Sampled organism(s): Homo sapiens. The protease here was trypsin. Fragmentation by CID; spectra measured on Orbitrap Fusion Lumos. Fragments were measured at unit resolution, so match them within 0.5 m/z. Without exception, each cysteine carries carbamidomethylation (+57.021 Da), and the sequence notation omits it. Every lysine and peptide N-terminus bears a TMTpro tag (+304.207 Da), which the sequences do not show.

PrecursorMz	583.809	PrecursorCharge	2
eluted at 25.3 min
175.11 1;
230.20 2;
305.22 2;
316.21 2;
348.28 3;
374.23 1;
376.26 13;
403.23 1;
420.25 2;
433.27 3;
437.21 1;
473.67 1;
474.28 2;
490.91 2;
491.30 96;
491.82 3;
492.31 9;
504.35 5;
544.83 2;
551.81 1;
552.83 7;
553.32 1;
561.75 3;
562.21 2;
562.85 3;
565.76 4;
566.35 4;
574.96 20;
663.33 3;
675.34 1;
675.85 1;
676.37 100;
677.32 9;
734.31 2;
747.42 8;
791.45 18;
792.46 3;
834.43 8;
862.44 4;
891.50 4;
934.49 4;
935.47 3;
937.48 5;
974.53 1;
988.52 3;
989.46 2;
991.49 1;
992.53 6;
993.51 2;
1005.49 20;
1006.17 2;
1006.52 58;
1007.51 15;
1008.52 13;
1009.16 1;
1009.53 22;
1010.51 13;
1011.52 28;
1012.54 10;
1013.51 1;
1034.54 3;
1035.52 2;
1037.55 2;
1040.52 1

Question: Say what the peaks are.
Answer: 175.11 = y1 +R; 420.25 = y4 +SGT; 491.30 = y5 +A; 663.33 = y7 +GD; 791.45 = y9 +GA; 376.26 = b1 +A; 433.27 = b2 +G; 504.35 = b3 +A; 676.37 = b5 +GD; 747.42 = b6 +A; 834.43 = b7 +S; 891.50 = b8 +G; 992.53 = b9 +T; 316.21 = y3-NH3; 974.53 = b9-H2O; 348.28 = a1; 574.96 = precursor-H2O++; 677.32 = b5 isotope; 792.46 = y9 isotope; 993.51 = b9 isotope

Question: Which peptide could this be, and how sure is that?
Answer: AGAGDASGTR - 99%

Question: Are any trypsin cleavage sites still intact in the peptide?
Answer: Zero missed sites.

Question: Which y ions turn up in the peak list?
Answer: y1, y4, y5, y7 and y9.